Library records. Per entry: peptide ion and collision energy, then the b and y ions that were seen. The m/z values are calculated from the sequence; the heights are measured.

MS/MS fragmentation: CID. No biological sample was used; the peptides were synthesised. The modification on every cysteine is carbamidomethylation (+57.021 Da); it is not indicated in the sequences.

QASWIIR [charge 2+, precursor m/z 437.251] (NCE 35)
175.1190 23 [y1] | 200.1030 16 [b2] | 287.1350 2 [b3] | 288.2030 78 [y2] | 294.1868 3 [y4++]
337.7029 17 [y5++] | 373.2214 45 [y6++] | 401.2871 100 [y3] | 473.2143 1 [b4] | 586.2984 1 [b5]
587.3664 11 [y4] | 674.3984 26 [y5] | 699.3824 2 [b6] | 745.4355 1 [y6]

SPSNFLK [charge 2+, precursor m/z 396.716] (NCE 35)
147.1128 8 [y1] | 185.0921 29 [b2] | 260.1969 4 [y2] | 261.1577 1 [y4++] | 272.1241 2 [b3]
304.6738 1 [y5++] | 353.2001 100 [y6++] | 386.1670 1 [b4] | 407.2653 3 [y3] | 521.3082 7 [y4]
533.2354 2 [b5] | 608.3402 69 [y5] | 646.3195 8 [b6] | 705.3930 8 [y6]

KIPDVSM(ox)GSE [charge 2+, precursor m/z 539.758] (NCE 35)
235.0925 3 [y2] | 242.1863 30 [b2] | 277.1708 1 [b5++] | 292.1139 4 [y3] | 320.6869 1 [b6++]
339.2391 2 [b3] | 394.2046 1 [b7++] | 422.7153 1 [b8++] | 439.1493 6 [y4] | 454.2660 7 [b4]
466.2313 66 [b9++] | 526.1813 46 [y5] | 553.3344 46 [b5] | 625.2498 7 [y6] | 640.3665 6 [b6]
740.2767 5 [y7] | 787.4019 11 [b7] | 837.3295 100 [y8] | 844.4233 6 [b8] | 931.4553 28 [b9]
950.4135 90 [y9]

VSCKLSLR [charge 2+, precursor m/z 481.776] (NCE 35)
175.1190 17 [y1] | 187.1077 8 [b2] | 238.1203 1 [b4++] | 244.6632 9 [y4++] | 288.2030 10 [y2]
308.7107 3 [y5++] | 338.1783 1 [b6++] | 347.1384 5 [b3] | 375.2350 33 [y3] | 388.7260 63 [y6++]
432.2420 100 [y7++] | 475.2333 21 [b4] | 488.3191 48 [y4] | 588.3174 10 [b5] | 616.4141 40 [y5]
675.3494 8 [b6] | 776.4447 25 [y6] | 788.4335 11 [b7] | 863.4767 5 [y7]